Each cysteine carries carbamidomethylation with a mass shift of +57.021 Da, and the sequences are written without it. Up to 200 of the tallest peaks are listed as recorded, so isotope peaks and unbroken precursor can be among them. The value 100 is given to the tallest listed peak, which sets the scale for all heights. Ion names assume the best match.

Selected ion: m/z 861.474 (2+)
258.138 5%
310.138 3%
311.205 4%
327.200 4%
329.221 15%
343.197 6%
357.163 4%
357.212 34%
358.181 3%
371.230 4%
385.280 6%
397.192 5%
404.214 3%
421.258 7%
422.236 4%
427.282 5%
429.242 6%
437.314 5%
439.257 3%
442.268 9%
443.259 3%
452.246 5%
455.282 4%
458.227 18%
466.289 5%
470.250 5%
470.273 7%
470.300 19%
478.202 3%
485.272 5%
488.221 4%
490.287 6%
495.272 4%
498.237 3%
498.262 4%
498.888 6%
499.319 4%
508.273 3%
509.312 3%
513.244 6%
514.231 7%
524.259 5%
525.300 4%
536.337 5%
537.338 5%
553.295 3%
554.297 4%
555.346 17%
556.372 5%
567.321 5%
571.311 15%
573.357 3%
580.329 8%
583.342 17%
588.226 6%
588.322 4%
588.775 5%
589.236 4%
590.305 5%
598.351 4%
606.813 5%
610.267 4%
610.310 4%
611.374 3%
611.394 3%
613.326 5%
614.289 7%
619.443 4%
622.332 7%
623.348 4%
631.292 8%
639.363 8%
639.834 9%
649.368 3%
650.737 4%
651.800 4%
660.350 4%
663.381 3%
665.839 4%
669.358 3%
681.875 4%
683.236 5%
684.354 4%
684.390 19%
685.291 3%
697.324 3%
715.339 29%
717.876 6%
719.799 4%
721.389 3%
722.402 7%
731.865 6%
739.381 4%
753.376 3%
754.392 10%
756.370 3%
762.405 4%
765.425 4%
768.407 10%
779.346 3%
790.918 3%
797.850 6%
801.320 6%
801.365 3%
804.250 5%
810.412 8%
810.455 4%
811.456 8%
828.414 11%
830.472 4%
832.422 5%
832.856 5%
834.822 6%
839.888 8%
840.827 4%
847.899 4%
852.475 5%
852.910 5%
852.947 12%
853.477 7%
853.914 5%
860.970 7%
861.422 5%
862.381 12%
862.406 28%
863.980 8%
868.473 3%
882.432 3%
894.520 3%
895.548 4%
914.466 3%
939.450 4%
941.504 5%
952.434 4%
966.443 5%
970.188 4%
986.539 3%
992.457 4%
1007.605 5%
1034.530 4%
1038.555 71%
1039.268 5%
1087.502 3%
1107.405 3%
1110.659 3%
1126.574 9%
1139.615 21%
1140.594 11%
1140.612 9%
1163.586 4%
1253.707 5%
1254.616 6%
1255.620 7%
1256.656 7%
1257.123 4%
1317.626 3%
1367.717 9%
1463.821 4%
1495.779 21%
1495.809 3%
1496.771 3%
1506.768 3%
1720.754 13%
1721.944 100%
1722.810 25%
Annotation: 513.244 is y5 | 614.289 is y6 +T | 715.339 is y7 +T | 828.414 is y8 +I | 941.504 is y9 +L | 1038.555 is y10 +P | 1139.615 is y11 +T | 1495.779 is y14 +DQL | 583.342 is b5 | 684.390 is b6 +T | 894.520 is b8 +PL | 1007.605 is b9 +I | 697.324 is y7-H2O | 810.412 is y8-H2O | 681.875 is y13-H2O²⁺ | 739.381 is y14-H2O²⁺ | 452.246 is b4-H2O | 722.402 is b13-H2O²⁺ | 555.346 is a5 | 852.475 is precursor-H2O²⁺ | 852.947 is precursor-NH3²⁺ | 1721.944 is precursor | 343.197 is int. QLT | 458.227 is int. DQLT | 663.381 is int. PLITTH | 1140.612 is y11+i | 1496.771 is y14+i
ID: LLDQLTPLITTHDGGK
Assignment confidence: 99%
PTMs: none
Formula: C76H128N20O25
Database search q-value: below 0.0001
Protein: Beta-galactosidase (CCNA_02891, A0A0H3CBS5)
Residues: 485-500
Organism: Caulobacter vibrioides
Order not fixed by the main ion series: D3-L5, H12-K16

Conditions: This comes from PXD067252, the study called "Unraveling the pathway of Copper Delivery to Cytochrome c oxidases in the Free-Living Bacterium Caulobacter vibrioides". The sample originates from Caulobacter vibrioides NA1000. The peptides come from proteins digested with trypsin. Instrument for these spectra: timsTOF Pro.